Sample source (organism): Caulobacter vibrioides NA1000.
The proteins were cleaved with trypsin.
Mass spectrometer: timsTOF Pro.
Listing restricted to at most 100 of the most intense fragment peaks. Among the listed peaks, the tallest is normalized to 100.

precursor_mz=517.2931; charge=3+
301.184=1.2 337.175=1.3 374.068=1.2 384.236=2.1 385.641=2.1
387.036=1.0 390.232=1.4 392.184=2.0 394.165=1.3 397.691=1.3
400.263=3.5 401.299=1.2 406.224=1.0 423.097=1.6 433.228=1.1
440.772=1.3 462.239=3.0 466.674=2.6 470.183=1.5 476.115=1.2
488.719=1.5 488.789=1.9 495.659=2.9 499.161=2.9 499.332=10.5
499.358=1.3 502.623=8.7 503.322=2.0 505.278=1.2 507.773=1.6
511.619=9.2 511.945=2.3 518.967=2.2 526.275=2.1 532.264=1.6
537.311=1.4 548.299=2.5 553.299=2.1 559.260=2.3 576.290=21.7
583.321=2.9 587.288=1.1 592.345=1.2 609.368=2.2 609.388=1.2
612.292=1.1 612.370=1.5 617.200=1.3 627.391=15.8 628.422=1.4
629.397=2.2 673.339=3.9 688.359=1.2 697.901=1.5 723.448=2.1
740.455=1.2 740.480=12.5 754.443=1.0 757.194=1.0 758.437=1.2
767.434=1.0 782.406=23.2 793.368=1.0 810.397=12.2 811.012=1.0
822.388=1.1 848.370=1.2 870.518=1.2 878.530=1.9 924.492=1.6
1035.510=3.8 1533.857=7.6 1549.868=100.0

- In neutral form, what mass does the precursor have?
  The neutral mass is 1548.857 Da, from (m/z − 1.00728) × 3.

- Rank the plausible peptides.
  {"RTFGNPHIQVKPR": "almost certain"}

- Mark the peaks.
  400.263 is y3, 499.332 is y4, 627.391 is y5, 740.480 is y6, 462.239 is b4, 576.290 is b5, 673.339 is b6, 337.175 is b6²⁺, 810.397 is b7, 526.275 is b9²⁺, 723.448 is y6-NH3, 559.260 is b5-NH3, 793.368 is b7-NH3, 782.406 is a7, 511.619 is precursor-NH3³⁺, 1549.868 is precursor

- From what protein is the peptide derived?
  DUF3126 domain-containing protein (CCNA_02732, A0A0H3C9V5), residues 15 to 27.

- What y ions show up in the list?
  y3, y4, y5 and y6.

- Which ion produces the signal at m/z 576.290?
  It is b5 at m/z 576.290: the first 5 residues (RTFGN), charge 1+.